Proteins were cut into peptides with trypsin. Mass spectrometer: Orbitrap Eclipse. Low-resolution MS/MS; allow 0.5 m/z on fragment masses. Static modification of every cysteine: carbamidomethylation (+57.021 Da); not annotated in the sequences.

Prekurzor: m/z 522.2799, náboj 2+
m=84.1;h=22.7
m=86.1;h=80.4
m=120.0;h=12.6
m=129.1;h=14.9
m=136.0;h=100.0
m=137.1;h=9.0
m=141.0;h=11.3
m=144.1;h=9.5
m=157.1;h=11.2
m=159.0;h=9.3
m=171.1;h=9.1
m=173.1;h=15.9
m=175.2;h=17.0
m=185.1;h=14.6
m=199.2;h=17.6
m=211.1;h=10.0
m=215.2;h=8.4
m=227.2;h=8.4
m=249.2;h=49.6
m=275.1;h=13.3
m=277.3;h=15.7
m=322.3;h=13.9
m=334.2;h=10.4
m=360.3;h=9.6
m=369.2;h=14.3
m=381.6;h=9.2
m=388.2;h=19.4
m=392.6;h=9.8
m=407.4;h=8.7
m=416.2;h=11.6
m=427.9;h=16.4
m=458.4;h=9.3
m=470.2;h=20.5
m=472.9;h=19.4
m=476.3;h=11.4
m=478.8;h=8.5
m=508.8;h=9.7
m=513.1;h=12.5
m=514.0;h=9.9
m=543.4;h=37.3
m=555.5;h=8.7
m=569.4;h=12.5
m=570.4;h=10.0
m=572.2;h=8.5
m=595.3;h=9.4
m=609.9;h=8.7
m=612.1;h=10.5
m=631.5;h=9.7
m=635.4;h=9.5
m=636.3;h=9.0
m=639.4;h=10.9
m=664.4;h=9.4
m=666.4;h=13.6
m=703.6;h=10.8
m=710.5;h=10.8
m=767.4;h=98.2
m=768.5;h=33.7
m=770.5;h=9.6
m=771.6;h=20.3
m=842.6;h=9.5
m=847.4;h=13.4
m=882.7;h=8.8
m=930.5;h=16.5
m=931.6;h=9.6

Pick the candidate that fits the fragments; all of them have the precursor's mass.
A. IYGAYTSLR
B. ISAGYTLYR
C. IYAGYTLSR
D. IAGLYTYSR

A
Matched b and y ions: 8 for A, 2 for B, 6 for C and 3 for D.

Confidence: 0.99
Peaks accounted for:
136.0 Imm-Y
157.1 y1-H2O+
175.2 y1+
249.2 a2+
277.3 b2+
334.2 b3+
476.3 y4+
639.4 y5+
710.5 y6+
767.4 y7+
768.5 y7+ iso1
930.5 y8+
931.6 y8+ iso1